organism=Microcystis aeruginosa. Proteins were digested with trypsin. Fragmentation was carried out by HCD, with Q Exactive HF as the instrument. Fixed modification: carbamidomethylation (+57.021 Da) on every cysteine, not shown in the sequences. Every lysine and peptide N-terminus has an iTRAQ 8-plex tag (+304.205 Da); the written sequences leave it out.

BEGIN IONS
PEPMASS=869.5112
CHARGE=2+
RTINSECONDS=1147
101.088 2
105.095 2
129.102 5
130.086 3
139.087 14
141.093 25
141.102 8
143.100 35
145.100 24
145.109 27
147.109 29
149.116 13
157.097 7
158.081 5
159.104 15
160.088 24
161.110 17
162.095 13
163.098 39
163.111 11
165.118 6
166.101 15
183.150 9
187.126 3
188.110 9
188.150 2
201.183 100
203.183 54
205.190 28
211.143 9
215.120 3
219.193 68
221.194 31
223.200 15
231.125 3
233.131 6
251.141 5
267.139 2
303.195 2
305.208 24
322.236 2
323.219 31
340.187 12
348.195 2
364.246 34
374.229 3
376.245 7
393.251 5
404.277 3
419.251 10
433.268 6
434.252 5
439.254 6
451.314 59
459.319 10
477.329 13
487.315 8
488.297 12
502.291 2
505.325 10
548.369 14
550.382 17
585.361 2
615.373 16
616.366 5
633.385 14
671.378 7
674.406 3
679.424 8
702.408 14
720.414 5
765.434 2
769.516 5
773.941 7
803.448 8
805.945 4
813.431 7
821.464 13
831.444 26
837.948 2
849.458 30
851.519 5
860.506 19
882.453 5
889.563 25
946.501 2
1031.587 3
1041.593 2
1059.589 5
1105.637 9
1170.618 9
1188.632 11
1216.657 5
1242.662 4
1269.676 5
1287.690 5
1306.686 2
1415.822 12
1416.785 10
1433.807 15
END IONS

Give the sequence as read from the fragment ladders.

Precursor: m/z 869.5112; charge: 2+; neutral mass: 1737.008 Da.

We read the y series from the C-terminus, starting from water plus a proton (19.018):
y1 451.314: +432.296 = K(+304.21)
y2 550.382: +99.068 = V
y3 679.424: +129.042 = E
y5 889.563: +210.139 = possibly L/I + P
y7 1105.637: +216.074 = possibly D + T, or E + S
Remaining mass between the last y ion and MH+: 632.38 = a gap that this step does not resolve

b ladder as read from the N-terminus, with a proton (1.007) as the base:
b2 505.325: +504.318 = possibly L/I + S, or T + V, after taking off the terminal +304.21
b3 633.385: +128.060 = Q
b4 720.414: +87.029 = S
b5 849.458: +129.044 = a gap consistent with E
b6 946.501: +97.043 = P
b7 1059.589: +113.088 = L/I
b8 1188.632: +129.043 = E
b9 1287.690: +99.058 = V
Step from the last b ion to MH+ less water: 432.31 = K(+304.21)

These steps get as far as {504.318}QS{129.044}PLEVK, leaving the gaps open. Any L could be I.

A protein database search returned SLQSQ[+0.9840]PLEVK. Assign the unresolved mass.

[+304.2054]-SL accounts for the 504.318 gap (calc. 504.321).
Q[+0.9840] accounts for the 129.044 gap (calc. 129.043).
The whole peptide comes to 1737.013 Da, against 1737.008 measured.

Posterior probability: 99%
Identified fragments:
305.208: cleaved tag
340.187: internal-Q[+0.9840]PL
364.246: a1
439.254: internal-PLEV
451.314: y1
477.329: a2
487.315: b2-H2O
505.325: b2
550.382: y2
615.373: b3-H2O
633.385: b3
679.424: y3
702.408: b4-H2O
720.414: b4
821.464: a5
831.444: b5-H2O
849.458: b5
860.506: prec-H2O 2+
889.563: y5
946.501: b6
1059.589: b7
1105.637: y7
1170.618: b8-H2O
1188.632: b8
1216.657: y8-NH3
1287.690: b9